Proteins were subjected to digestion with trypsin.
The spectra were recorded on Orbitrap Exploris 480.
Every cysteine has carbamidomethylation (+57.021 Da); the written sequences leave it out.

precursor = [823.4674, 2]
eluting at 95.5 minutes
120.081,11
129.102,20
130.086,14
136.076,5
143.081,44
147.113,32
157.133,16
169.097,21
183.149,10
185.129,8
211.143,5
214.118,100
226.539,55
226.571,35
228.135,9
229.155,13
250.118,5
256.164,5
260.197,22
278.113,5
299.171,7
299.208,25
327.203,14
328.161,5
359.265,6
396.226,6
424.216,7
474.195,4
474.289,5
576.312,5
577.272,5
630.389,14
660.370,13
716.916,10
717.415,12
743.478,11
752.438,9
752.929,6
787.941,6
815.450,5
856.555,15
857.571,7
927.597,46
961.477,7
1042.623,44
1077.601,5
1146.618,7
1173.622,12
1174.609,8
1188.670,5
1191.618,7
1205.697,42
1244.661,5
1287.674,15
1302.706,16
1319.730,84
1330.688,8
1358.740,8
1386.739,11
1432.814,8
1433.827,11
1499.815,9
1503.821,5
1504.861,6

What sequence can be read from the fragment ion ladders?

Taking the precursor at m/z 823.4674 with its charge of 2+, we get a neutral mass of 1644.920 Da.

y ions in order from the C-terminus, measured from water plus a proton (19.018):
y1 147.113: +128.095 = K
y2 260.197: +113.084 = L/I
y3 359.265: +99.068 = V
y4 474.289: +115.024 = D
y5 630.389: +156.100 = R
y6 743.478: +113.089 = L/I
y7 856.555: +113.077 = L/I
y8 927.597: +71.042 = A
y9 1042.623: +115.026 = D
y10 1205.697: +163.074 = Y
y11 1319.730: +114.033 = N
y12 1432.814: +113.084 = L/I
Difference between MH+ and the last y ion: 213.11 = perhaps G + R, or N + V (order unknown)

Here is the b series, read from the N-terminus and starting from a proton (1.007):
b2 143.081: +142.074 = possibly A + A
b3 214.118: +71.037 = A
b4 327.203: +113.085 = L/I
b 1287.674: +960.471 = an unresolved gap
b 1386.739: +99.065 = V
b 1499.815: +113.076 = L/I
Going from the last b ion to the whole peptide (MH+ minus water): 128.10 = K

So far the sequence reads <gap 142.074>ALNYDALLRDVLK, with masses in place of the unread parts. L is written for L/I.

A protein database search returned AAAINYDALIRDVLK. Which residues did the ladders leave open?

142.074 Da is AA, whose residues add up to 142.074.
Total: 1644.920 Da calculated, 1644.920 Da from the precursor.

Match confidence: 99%
Assigned peaks: {"129.102": "y1-H2O", "130.086": "y1-NH3", "136.076": "imm(Y)", "143.081": "b2", "147.113": "y1", "157.133": "int AI-CO", "185.129": "int AI", "214.118": "b3", "228.135": "int IN", "250.118": "int NY-CO", "256.164": "int AAI", "260.197": "y2", "278.113": "int NY", "299.171": "int AIN", "299.208": "a4", "327.203": "b4", "359.265": "y3", "424.216": "b5-NH3", "474.289": "y4", "630.389": "y5", "660.370": "y11^2", "716.916": "y12^2", "717.415": "y12^2+i", "743.478": "y6", "752.438": "y13^2", "787.941": "y14^2", "856.555": "y7", "927.597": "y8", "1042.623": "y9", "1188.670": "y10-NH3", "1205.697": "y10", "1287.674": "b12", "1302.706": "y11-NH3", "1319.730": "y11", "1358.740": "a13", "1386.739": "b13", "1432.814": "y12", "1433.827": "y12+i", "1499.815": "b14"}